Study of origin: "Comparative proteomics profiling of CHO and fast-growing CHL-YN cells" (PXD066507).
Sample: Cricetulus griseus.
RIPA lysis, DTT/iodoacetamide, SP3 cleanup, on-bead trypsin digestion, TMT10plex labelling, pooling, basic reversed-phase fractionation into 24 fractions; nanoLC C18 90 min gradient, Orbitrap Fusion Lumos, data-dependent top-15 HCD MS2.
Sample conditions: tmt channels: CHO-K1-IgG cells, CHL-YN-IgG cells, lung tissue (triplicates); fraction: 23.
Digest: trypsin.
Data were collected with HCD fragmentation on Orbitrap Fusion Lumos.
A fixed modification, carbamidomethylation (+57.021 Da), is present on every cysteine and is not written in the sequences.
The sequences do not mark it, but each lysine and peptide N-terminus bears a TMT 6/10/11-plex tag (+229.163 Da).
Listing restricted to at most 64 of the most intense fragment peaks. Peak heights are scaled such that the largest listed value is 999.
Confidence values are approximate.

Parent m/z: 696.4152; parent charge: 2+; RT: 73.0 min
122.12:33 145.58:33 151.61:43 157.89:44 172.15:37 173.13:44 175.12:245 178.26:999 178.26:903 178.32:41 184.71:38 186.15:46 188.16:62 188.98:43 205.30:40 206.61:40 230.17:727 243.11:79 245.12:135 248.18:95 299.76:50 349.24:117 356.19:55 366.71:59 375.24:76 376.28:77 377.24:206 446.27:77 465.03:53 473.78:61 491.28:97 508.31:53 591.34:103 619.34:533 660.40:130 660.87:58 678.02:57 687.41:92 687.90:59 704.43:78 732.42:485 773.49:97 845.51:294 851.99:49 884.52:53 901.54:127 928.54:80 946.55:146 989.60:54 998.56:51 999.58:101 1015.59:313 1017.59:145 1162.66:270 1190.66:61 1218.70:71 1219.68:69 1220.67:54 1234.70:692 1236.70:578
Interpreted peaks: y1 +R = 175.12, y3 +LS = 375.24, y4 +A = 446.27, y6 +LT = 660.40, y7 +I = 773.49, y8 +Q = 901.54, y9 +N = 1015.59, b1 +F = 377.24, b2 +N = 491.28, b3 +Q = 619.34, b4 +I = 732.42, b5 +L = 845.51, b6 +T = 946.55, b7 +A = 1017.59, y2-NH3 = 245.12, y8-NH3 = 884.52, y9-NH3 = 998.56, b6-H2O = 928.54, b7-H2O = 999.58, a1 = 349.24, a3 = 591.34, a4 = 704.43, a7 = 989.60, precursor-H2O 2+ = 687.41, precursor-NH3 2+ = 687.90, internal-NQI = 356.19, intact tag = 230.17
Candidate: FNQILTALSR
Assignment confidence: very high
Mods: only the fixed ones
Molecular formula: C60[13C]4H107N16[15N]O17
Intensity explained: 49%
Backbone bonds with an ion: 8 of 9
Neutral mass: 1390.816 Da
Stretches of unproven order: L8-S9